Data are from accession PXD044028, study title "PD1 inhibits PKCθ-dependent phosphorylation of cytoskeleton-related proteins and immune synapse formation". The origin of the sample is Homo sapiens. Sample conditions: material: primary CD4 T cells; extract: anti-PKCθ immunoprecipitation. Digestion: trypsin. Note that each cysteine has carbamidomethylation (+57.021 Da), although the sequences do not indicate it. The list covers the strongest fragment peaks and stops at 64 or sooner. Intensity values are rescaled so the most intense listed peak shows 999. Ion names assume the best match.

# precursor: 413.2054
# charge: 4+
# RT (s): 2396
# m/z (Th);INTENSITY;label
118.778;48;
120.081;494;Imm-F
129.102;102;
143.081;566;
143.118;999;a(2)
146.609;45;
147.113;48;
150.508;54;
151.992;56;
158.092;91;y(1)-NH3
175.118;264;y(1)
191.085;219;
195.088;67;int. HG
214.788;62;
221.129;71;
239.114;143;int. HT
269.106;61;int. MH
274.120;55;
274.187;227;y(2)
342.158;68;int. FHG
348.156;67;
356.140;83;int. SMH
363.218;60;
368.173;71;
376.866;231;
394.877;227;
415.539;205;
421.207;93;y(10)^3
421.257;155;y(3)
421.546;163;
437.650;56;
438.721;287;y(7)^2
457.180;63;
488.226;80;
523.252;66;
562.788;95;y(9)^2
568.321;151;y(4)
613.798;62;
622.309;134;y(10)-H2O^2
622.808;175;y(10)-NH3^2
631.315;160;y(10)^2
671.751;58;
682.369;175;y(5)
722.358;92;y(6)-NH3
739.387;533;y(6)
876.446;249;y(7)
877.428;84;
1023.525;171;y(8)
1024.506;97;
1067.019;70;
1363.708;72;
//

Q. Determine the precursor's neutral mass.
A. It is 1648.792 Da, since (m/z − 1.00728) × 4 gives that value.

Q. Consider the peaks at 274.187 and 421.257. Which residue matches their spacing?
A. The gap amounts to 147.070; the matching residue is phenylalanine (F) at residue mass 147.068.

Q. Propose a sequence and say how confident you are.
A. GLSMHTFHGNFFVR
Probability correct: 99%
Also possible: -

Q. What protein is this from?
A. Protein transport protein Sec24B (SEC24B, O95487), residues 931 to 944.

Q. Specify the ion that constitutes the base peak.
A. Ion a(2) is the peak at m/z 143.118: the first 2 residues (GL), charge 1+, minus CO.